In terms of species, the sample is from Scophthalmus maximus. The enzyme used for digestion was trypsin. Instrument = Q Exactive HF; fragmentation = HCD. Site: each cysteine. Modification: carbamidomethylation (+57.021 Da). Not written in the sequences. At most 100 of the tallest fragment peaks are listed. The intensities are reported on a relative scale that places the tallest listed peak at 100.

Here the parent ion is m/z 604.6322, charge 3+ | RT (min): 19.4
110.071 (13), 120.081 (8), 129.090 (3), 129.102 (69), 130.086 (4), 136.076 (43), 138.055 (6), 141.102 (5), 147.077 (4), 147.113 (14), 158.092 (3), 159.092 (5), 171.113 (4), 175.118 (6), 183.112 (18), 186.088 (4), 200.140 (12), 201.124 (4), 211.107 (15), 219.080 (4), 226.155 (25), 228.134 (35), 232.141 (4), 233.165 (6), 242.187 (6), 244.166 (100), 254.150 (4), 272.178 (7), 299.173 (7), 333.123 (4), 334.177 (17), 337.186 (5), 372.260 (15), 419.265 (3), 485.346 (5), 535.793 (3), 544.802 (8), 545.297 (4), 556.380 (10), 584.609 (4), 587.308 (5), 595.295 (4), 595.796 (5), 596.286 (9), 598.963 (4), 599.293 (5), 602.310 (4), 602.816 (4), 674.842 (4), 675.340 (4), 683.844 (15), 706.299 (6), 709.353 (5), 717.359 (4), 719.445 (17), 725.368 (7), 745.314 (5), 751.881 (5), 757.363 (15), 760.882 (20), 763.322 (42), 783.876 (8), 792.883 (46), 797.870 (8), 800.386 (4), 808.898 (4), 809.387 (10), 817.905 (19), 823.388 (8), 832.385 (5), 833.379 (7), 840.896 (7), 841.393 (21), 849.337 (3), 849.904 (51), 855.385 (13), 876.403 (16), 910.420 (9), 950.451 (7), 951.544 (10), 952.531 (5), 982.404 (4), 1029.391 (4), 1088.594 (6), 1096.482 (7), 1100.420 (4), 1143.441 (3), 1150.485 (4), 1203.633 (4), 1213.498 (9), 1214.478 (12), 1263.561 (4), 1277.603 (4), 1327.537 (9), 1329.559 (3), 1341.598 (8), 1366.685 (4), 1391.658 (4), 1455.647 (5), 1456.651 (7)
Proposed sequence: INAM[+15.9949]YDHTMYALKPK (99%)
Calculated mass: 1810.8746 Da | Error: +0.1 ppm | Explained intensity: 64% | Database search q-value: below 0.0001 | Residues the ladder does not order: T8-M9
Peak identities:
m/z 110.071: imm H
m/z 129.102: y1-18
m/z 130.086: y1-17
m/z 136.076: imm Y
m/z 147.113: y1
m/z 158.092: int(NA-28)
m/z 186.088: int(NA)
m/z 200.140: a2
m/z 211.107: b2-17
m/z 219.080: int(AM[+15.9949])
m/z 226.155: y2-18
m/z 228.134: b2
m/z 242.187: int(LK)
m/z 244.166: y2
m/z 299.173: b3
m/z 333.123: int(NAM[+15.9949])
m/z 372.260: y3
m/z 485.346: y4
m/z 535.793: y9-18^2
m/z 544.802: y9^2
m/z 556.380: y5
m/z 598.963: precursor-17^3
m/z 599.293: precursor-17^3 isotope
m/z 602.310: y10^2
m/z 602.816: y10^2 isotope
m/z 674.842: y11-18^2
m/z 675.340: y11-17^2
m/z 683.844: y11^2
m/z 719.445: y6
m/z 725.368: y12-64^2
m/z 757.363: y12^2
m/z 760.882: y13-64^2
m/z 783.876: y13-18^2
m/z 792.883: y13^2
m/z 817.905: y14-64^2
m/z 840.896: y14-18^2
m/z 841.393: y14-17^2
m/z 849.904: y14^2
m/z 951.544: y8
m/z 1088.594: y9
m/z 1203.633: y10
m/z 1327.537: b11
m/z 1366.685: y11
Likely interfering peptide: LGYLGTEEDGR (2+), giving b2 171.113, y1 175.118, y2 232.141, b3 334.177, y6 706.299, y7 763.322, y8 876.403